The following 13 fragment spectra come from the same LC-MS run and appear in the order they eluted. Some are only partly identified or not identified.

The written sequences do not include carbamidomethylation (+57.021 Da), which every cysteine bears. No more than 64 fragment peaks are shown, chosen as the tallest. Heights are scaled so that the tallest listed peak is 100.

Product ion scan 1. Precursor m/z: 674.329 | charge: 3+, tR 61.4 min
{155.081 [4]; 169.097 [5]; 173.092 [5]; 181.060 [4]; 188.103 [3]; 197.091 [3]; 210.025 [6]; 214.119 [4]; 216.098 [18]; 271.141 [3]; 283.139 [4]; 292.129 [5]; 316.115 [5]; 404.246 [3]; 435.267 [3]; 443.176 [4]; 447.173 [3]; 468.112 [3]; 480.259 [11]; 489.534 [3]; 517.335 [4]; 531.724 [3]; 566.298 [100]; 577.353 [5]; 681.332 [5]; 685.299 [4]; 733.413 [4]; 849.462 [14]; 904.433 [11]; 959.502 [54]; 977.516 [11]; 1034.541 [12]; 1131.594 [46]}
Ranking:
- VNGEEIEYQPESEIEKK, 0.90
Ions assigned: y3 at 404.246, y4 at 517.335, y6 at 733.413, y8 at 959.502, y8^2 at 480.259, y15^2 at 904.433, b2 at 214.119, b3 at 271.141, y11-H2O^2 at 681.332, b2-NH3 at 197.091, int GEE at 316.115, int PESE at 443.176

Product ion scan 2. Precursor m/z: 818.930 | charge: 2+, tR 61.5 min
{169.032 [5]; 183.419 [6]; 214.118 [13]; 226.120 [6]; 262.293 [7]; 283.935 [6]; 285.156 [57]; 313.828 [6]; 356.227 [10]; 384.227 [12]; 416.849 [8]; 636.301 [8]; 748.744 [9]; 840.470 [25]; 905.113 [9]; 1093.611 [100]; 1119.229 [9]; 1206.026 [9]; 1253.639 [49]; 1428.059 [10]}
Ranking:
- VNAVCPGVTVTNLHR, 0.90
Ions assigned: y7 at 840.470, y10 at 1093.611, y11 at 1253.639, b2 at 214.118, b3 at 285.156, b4 at 384.227, a4 at 356.227

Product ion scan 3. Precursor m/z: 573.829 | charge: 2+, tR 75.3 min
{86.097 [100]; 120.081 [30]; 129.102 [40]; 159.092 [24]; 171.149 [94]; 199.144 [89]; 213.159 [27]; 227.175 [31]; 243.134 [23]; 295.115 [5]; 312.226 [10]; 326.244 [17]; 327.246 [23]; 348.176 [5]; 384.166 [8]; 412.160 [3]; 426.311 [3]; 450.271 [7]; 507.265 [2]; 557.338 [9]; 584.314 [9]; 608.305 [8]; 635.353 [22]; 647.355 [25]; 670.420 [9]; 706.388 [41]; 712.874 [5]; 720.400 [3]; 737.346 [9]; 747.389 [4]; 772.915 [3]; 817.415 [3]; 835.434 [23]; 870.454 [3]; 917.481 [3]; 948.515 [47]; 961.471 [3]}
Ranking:
- VVLEAGQGFVK, 0.99
Ions assigned: y4 at 450.271, y6 at 635.353, y7 at 706.388, y8 at 835.434, y9 at 948.515, b2 at 199.144, b3 at 312.226, y1-H2O at 129.102, y8-H2O at 817.415, a2 at 171.149, int VL at 213.159, int LE at 243.134, imm L/I at 86.097, imm F at 120.081

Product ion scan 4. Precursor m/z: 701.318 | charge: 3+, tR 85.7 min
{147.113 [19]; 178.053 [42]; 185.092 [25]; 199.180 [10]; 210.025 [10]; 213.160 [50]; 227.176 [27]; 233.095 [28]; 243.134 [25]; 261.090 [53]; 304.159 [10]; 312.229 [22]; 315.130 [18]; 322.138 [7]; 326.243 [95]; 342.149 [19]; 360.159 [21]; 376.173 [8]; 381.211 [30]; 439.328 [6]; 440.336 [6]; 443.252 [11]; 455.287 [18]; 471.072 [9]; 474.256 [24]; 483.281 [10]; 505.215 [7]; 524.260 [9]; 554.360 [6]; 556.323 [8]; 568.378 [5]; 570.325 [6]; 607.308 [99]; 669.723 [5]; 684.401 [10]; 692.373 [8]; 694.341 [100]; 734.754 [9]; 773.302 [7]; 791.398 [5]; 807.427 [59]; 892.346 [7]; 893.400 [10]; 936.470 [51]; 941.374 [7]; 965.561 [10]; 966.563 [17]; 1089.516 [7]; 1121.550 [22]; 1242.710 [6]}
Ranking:
- EMVYGSADGAGQELSPEYAK, 0.90
Ions assigned: y1 at 147.113, y3 at 381.211, y5 at 607.308, y5^2 at 304.159, y6 at 694.341, y7 at 807.427, y8 at 936.470, y10 at 1121.550, b2 at 261.090, b3 at 360.159, y9-NH3^2 at 524.260, b3-H2O at 342.149, b4-H2O at 505.215, b9-H2O at 892.346, a2 at 233.095, int SP at 185.092, int EL at 243.134, int GQE at 315.130

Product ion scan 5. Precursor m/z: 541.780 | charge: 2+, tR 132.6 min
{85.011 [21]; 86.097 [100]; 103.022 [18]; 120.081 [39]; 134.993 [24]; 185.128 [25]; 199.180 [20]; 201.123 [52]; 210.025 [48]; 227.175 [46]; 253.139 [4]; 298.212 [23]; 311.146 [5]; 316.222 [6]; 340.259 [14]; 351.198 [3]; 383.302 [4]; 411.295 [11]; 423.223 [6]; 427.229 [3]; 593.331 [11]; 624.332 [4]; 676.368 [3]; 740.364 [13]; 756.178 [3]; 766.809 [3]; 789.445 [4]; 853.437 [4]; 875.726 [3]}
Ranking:
- LSAM[+15.9949]AEFGLK, 0.55
Ions assigned: y5 at 593.331, b2 at 201.123, imm L/I at 86.097, imm F at 120.081

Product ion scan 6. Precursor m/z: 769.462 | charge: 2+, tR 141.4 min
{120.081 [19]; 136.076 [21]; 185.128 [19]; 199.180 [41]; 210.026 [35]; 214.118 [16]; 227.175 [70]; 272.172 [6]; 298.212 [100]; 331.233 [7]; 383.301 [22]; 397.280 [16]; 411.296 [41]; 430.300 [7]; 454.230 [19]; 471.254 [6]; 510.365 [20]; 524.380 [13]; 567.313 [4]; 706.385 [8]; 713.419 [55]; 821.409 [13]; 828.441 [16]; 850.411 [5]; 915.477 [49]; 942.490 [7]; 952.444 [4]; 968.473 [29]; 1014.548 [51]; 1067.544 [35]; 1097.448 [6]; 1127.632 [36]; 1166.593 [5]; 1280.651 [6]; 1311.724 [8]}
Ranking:
- LIAILVSDPADVALK, 0.99
Ions assigned: y3 at 331.233, y4 at 430.300, y7 at 713.419, y8 at 828.441, y9 at 915.477, y10 at 1014.548, y11 at 1127.632, b2 at 227.175, b3 at 298.212, b4 at 411.296, b5 at 524.380, a2 at 199.180, a4 at 383.301, int IA at 185.128, int AILV at 397.280, int PADVA at 454.230, int PADVAL at 567.313

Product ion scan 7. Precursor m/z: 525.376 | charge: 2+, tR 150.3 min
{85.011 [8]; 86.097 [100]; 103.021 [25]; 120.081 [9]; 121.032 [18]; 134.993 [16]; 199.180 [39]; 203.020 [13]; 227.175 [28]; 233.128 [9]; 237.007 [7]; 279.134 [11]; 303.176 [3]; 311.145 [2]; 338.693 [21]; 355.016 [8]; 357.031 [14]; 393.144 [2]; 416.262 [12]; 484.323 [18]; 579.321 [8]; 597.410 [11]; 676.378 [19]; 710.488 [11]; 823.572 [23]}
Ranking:
- IILLLPVIR, 0.99
Ions assigned: y4 at 484.323, y5 at 597.410, y6 at 710.488, y7 at 823.572, b2 at 227.175, a2 at 199.180, imm L/I at 86.097

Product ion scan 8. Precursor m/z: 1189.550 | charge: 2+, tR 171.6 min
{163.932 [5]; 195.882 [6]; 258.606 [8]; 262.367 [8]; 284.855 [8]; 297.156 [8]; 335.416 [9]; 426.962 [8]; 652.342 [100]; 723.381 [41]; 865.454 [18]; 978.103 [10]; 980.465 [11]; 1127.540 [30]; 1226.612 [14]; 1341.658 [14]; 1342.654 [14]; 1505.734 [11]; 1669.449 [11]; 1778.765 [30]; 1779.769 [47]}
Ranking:
- AGSVWVNCYDVFDAAAPFGGFK, 0.90
Ions assigned: y6 at 652.342, y7 at 723.381, y9 at 865.454, y10 at 980.465, y11 at 1127.540, y12 at 1226.612, y13 at 1341.658, y16 at 1778.765, b4-H2O at 297.156, y13+i at 1342.654, y16+i at 1779.769

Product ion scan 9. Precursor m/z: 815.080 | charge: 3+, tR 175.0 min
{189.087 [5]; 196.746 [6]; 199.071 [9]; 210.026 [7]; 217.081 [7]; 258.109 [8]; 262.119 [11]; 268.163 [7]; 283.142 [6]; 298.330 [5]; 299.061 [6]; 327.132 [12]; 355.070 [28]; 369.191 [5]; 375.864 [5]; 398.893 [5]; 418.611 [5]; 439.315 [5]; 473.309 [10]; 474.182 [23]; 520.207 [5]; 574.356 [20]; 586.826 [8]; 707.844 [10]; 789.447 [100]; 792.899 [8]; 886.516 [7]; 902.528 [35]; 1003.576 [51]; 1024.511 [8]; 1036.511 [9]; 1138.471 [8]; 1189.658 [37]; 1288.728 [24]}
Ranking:
- DTQEYFGNTVVWTLSQTGGVLK, 0.90
Ions assigned: y5 at 473.309, y6 at 574.356, y8 at 789.447, y9 at 902.528, y10 at 1003.576, y11 at 1189.658, y12 at 1288.728, b2 at 217.081, b4 at 474.182, b2-H2O at 199.071, b3-H2O at 327.132, b10-NH3 at 1138.471, a2 at 189.087, int QE at 258.109

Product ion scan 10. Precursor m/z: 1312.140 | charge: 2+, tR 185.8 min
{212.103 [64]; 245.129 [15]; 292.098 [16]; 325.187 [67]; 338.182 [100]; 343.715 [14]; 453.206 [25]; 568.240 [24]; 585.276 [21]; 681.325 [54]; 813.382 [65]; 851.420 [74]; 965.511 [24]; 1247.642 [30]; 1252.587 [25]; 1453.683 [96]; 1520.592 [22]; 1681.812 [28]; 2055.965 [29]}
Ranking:
- MLPNLMELDLSNNSSLGLLDDYR, 0.90
Ions assigned: y2 at 338.182, y3 at 453.206, y4 at 568.240, y5 at 681.325, y7 at 851.420, y13 at 1453.683, y15 at 1681.812, b2 at 245.129, int PN at 212.103, int LPN at 325.187

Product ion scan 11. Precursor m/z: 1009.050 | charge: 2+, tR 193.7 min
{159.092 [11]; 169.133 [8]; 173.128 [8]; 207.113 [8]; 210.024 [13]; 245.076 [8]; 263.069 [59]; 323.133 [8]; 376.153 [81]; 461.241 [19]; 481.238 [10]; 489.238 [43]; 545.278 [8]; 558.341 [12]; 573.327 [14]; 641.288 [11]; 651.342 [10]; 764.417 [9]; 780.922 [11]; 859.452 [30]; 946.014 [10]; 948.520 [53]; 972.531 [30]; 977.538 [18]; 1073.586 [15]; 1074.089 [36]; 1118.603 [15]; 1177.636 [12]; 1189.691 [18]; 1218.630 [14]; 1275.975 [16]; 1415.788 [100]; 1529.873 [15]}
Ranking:
- DM[+15.9949]IILPELVGGVIGIYNGK, 0.99
Ions assigned: y4 at 481.238, y6 at 651.342, y10 at 977.538, y12 at 1189.691, y14 at 1415.788, b2 at 263.069, b3 at 376.153, b4 at 489.238, b7-CH4SO at 764.417, a4 at 461.241

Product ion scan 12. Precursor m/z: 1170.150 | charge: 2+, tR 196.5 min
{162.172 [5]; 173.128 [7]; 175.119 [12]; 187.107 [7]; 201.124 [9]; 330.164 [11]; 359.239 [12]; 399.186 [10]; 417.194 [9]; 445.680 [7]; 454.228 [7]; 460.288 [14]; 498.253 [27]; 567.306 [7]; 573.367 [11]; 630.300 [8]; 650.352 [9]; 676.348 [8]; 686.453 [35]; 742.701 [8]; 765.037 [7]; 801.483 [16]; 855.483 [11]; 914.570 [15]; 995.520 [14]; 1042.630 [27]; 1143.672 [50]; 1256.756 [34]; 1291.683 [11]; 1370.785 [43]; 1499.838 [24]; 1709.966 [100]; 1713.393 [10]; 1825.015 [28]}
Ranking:
- SLESVNPLENLTQLDILTAIR, 0.99
Ions assigned: y1 at 175.119, y3 at 359.239, y4 at 460.288, y5 at 573.367, y6 at 686.453, y7 at 801.483, y8 at 914.570, y9 at 1042.630, y10 at 1143.672, y11 at 1256.756, y12 at 1370.785, y13 at 1499.838, y15 at 1709.966, y15^2 at 855.483, b2 at 201.124, b3 at 330.164, b4 at 417.194, b6 at 630.300, b4-H2O at 399.186, b5-H2O at 498.253, a2 at 173.128, int SV at 187.107, int NPLE at 454.228

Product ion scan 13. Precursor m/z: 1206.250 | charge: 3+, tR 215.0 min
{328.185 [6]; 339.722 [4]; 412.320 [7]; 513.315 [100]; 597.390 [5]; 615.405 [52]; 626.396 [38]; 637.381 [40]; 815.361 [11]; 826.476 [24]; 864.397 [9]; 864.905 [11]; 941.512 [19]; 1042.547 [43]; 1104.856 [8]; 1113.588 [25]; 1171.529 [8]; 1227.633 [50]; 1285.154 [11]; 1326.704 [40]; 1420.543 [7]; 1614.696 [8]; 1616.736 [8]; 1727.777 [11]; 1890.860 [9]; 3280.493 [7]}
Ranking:
- LVDPSGDMLNEQWEIYATEVVNATDAELPAAVR, 0.90
Ions assigned: y5 at 513.315, y6 at 626.396, y8 at 826.476, y9 at 941.512, y10 at 1042.547, y11 at 1113.588, y12 at 1227.633, y13 at 1326.704, b3 at 328.185, b8 at 815.361, b11 at 1171.529, b14 at 1614.696, b15 at 1727.777, b16 at 1890.860

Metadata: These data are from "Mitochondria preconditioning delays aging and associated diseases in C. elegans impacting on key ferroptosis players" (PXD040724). The origin of the sample is Caenorhabditis elegans. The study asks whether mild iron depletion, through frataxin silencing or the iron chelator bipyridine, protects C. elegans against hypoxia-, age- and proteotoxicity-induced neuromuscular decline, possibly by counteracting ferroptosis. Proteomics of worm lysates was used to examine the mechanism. Recorded for this sample: material: whole worms; extract: tryptic digest of worm lysate. Digest: trypsin. Instrument of acquisition: Q Exactive.